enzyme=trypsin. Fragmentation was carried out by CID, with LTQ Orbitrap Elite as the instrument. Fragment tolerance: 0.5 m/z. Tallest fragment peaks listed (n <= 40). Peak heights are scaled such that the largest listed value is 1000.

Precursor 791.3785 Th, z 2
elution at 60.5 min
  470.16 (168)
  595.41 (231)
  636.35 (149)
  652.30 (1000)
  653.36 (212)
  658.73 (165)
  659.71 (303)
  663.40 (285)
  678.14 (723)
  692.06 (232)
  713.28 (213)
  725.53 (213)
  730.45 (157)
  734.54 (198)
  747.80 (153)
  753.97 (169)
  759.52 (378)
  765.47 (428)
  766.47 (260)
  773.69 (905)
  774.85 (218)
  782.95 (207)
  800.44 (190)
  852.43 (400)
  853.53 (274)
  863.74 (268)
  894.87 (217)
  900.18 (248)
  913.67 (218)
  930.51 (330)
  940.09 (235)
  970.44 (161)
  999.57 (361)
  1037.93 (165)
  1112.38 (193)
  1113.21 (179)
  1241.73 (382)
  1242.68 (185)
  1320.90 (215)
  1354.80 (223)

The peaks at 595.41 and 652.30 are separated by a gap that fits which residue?
Between the peaks lies a gap of 56.89, matching glycine (G), for which the residue mass is 57.02.

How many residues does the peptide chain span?
14 residues in total.

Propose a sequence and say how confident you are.
1. NILELM(ox)SLGDM(ox)ADK, very strong, 99%

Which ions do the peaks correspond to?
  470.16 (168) b4
  595.41 (231) y5
  636.35 (149) ?
  652.30 (1000) y6
  653.36 (212) y6 iso1
  658.73 (165) ?
  659.71 (303) ?
  663.40 (285) ?
  678.14 (723) y12^2
  692.06 (232) ?
  713.28 (213) ?
  725.53 (213) ?
  730.45 (157) b6
  734.54 (198) y13^2
  747.80 (153) ?
  753.97 (169) ?
  759.52 (378) ?
  765.47 (428) y7
  766.47 (260) y7 iso1
  773.69 (905) ?
  774.85 (218) ?
  782.95 (207) ?
  800.44 (190) b7-NH3
  852.43 (400) y8
  853.53 (274) y8 iso1
  863.74 (268) ?
  894.87 (217) ?
  900.18 (248) ?
  913.67 (218) b8-NH3
  930.51 (330) b8
  940.09 (235) ?
  970.44 (161) ?
  999.57 (361) y9
  1037.93 (165) ?
  1112.38 (193) ?
  1113.21 (179) ?
  1241.73 (382) y11
  1242.68 (185) y11 iso1
  1320.90 (215) b12
  1354.80 (223) y12